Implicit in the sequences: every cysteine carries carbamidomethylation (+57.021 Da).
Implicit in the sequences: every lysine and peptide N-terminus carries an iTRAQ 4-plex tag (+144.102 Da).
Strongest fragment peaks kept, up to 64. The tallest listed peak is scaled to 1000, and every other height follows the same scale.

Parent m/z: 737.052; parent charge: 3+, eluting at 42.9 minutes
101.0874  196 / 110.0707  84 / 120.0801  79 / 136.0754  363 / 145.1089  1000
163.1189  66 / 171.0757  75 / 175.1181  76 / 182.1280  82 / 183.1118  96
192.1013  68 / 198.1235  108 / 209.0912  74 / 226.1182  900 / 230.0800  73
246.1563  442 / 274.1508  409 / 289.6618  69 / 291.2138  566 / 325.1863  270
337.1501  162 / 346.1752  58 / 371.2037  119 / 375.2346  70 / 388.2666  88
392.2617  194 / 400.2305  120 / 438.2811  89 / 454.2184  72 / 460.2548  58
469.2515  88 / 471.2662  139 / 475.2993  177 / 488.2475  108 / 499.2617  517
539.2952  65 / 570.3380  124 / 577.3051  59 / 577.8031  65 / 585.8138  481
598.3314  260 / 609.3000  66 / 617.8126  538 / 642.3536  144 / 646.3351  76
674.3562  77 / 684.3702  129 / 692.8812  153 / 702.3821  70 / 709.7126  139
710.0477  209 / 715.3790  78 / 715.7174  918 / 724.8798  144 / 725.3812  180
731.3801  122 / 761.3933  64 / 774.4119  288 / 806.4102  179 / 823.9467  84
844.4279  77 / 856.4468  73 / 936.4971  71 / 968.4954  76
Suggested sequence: EPQVYTLPPSREEM[Oxidation]TK
Estimated confidence: 99%
Intensity explained: 70%
Bonds covered: 10 of 15
Precursor neutral mass: 2208.134 Da
Order not fixed by the main ion series: P8-E13
Fragment assignments:
ion	m/z
immonium Y	136.08
whole tag	145.11
a1+	246.16
b1+	274.15
y1+	291.21
int(PQV)	325.19
b2+	371.20
y2-NH3+	375.23
y2+	392.26
a3+	471.27
y3-CH4SO+	475.30
int(PQVY)	488.25
b3+	499.26
y3+	539.30
a4+	570.34
y9-CH4SO++	585.81
b4+	598.33
y9-NH3++	609.30
y9++	617.81
y10-CH4SO++	642.35
y10++	674.36
y11-CH4SO++	692.88
int(PQVYTL)	702.38
precursor-CH4SO+++	715.72
y11++	724.88
y11++ iso1	725.38
precursor-NH3+++	731.38
b5+	761.39
y12-CH4SO++	774.41
y12++	806.41
b6-H2O+	844.43
y15-CH4SO++	936.50
y15++	968.50

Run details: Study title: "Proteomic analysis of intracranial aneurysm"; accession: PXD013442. The sample was sourced from Homo sapiens. The sample: material: brain vessel tissue; groups in itraq mix: control and three intracranial aneurysm subgroups (pooled). Protease for the digest: trypsin. The instrument in this experiment was LTQ Orbitrap; ions were fragmented by HCD.